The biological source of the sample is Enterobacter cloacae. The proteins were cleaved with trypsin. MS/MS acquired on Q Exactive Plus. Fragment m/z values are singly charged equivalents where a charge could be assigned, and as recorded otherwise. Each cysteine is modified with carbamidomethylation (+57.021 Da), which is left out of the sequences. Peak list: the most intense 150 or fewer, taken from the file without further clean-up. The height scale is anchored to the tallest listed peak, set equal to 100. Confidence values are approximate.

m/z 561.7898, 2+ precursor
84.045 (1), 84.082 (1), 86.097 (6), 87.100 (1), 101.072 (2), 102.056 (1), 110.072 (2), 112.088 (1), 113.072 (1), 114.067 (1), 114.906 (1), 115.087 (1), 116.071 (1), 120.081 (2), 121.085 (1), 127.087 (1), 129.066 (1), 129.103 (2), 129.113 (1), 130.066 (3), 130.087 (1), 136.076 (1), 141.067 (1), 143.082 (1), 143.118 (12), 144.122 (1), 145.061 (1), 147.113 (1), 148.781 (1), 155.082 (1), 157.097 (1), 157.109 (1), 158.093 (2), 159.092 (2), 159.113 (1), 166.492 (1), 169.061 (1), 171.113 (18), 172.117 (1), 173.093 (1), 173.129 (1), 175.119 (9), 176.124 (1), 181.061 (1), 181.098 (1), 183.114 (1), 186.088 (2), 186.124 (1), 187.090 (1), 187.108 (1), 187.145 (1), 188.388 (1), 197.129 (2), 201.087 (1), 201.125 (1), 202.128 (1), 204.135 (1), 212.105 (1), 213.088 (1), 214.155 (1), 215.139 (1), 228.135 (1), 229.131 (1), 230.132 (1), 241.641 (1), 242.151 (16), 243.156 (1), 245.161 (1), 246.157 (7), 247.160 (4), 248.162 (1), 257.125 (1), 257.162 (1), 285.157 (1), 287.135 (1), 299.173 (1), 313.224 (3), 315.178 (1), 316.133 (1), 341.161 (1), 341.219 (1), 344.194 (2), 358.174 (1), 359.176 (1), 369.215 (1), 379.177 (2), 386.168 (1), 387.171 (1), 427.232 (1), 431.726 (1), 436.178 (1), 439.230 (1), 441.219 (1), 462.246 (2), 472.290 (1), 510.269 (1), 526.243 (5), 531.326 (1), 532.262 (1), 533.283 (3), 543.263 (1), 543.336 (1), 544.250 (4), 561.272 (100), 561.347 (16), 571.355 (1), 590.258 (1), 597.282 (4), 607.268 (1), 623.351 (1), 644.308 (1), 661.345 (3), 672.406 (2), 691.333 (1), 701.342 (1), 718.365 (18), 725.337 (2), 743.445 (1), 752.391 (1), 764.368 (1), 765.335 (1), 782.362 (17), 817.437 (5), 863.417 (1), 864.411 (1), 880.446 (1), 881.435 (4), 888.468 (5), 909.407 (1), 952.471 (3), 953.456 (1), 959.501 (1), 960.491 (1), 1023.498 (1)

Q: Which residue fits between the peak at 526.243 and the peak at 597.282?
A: Difference 71.039, in line with alanine (A) (residue mass 71.037).

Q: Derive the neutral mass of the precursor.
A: The m/z less the proton mass (1.00728), all multiplied by 2, is 1121.565 Da.

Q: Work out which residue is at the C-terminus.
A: Arginine, written R.

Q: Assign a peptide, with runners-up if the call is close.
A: VAAVGQAFGM(ox)R (confidence 0.99)

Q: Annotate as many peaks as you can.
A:
* 175.12 = y1
* 379.18 = y3
* 526.24 = y4
* 597.28 = y5
* 725.34 = y6
* 782.36 = y7
* 881.44 = y8
* 441.22 = y8^2+
* 952.47 = y9
* 1023.50 = y10
* 171.11 = b2
* 242.15 = b3
* 341.22 = b4
* 157.11 = y1-H2O
* 158.09 = y1-NH3
* 315.18 = y3-CH4SO
* 462.25 = y4-CH4SO
* 533.28 = y5-CH4SO
* 661.35 = y6-CH4SO
* 718.37 = y7-CH4SO
* 765.34 = y7-NH3
* 817.44 = y8-CH4SO
* 864.41 = y8-NH3
* 888.47 = y9-CH4SO
* 143.12 = a2
* 214.16 = a3
* 313.22 = a4
* 115.09 = int(AA-CO)
* 129.10 = int(VG-CO)
* 143.08 = int(AA)
* 157.10 = int(VG)
* 186.09 = int(GQ)
* 228.14 = int(AVG)
* 257.13 = int(GQA)
* 285.16 = int(VGQ)
* 299.17 = int(AAVG)
* 84.05 = Imm-Q-NH3
* 101.07 = Imm-Q
* 112.09 = Imm-R-NH3
* 120.08 = Imm-F
* 129.11 = Imm-R
* 121.09 = Imm-F M+1
* 144.12 = a2 M+1
* 172.12 = b2 M+1
* 176.12 = y1 M+1
* 187.09 = int(GQ) M+1
* 243.16 = b3 M+1

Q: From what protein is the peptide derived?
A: Hydroxyacid dehydrogenase (HWQ14_06310, A0A7H8UBS4), residues 159 to 169.

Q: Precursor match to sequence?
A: The error is -0.1 ppm, given a calculated m/z of 561.7899.

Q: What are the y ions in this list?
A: y1, y3, y4, y5, y6, y7, y8, y9 and y10.